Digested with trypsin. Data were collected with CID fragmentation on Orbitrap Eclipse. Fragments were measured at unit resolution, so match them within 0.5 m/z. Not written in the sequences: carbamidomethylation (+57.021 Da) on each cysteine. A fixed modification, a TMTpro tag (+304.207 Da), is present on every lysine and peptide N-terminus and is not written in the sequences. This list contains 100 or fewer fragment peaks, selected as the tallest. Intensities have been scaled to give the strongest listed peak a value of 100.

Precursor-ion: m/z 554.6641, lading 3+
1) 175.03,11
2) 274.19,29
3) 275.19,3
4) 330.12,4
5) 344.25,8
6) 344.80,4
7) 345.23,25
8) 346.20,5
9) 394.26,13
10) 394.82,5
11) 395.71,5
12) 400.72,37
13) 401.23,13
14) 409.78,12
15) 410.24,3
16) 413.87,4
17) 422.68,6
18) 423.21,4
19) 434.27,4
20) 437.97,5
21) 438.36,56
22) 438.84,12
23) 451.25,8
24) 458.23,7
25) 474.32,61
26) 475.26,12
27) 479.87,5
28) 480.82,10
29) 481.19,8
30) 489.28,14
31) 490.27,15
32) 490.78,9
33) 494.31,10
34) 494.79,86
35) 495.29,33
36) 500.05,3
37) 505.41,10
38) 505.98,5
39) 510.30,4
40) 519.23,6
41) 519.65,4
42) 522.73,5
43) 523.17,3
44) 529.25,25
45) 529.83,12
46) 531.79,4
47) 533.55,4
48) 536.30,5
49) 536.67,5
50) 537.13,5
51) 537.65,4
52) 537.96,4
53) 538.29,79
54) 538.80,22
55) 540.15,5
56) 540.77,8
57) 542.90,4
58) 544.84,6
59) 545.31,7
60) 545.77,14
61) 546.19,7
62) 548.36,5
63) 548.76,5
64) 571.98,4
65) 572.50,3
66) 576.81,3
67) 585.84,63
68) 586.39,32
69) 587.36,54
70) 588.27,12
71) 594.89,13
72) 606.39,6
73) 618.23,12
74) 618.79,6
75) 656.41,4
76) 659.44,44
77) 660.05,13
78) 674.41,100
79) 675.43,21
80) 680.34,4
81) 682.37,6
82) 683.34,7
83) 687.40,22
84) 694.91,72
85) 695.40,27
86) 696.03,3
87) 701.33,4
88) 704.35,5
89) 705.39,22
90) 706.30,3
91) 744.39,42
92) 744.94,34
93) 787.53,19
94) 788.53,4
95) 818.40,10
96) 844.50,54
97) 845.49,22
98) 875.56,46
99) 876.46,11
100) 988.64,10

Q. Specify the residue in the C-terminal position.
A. It is arginine (R).

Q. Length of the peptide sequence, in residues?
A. Peptide length = 13 residues.

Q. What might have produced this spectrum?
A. ALESLGISLEAVR, 0.99

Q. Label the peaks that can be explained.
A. y6 = 674.41 | b7++ = 494.79 | b8++ = 538.29 | b11++ = 694.91 | b9-H2O++ = 585.84 | y4 = 474.32 | b6++ = 438.36 | y8 = 844.50 | y5 = 587.36 | b6 = 875.56 | b10++ = 659.44 | b12++ = 744.39 | y2 = 274.19 | y3 = 345.23 | b4-H2O = 687.40 | b4 = 705.39 | y8 isotope = 845.49 | y6 isotope = 675.43 | y7 = 787.53 | b2 = 489.28 | b9++ = 594.89 | y7++ = 394.26 | y5 isotope = 588.27 | y4 isotope = 475.26 | b6 isotope = 876.46 | y1 = 175.03 | b7 = 988.64 | b5 = 818.40 | y7 isotope = 788.53 | y6-H2O = 656.41 | b4 isotope = 706.30

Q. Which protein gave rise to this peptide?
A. ATP-dependent Clp protease ATP-binding subunit (J4032_02715, A0ABY3WDC2), residues 48 to 60; it is shared, with other genes numbering 1.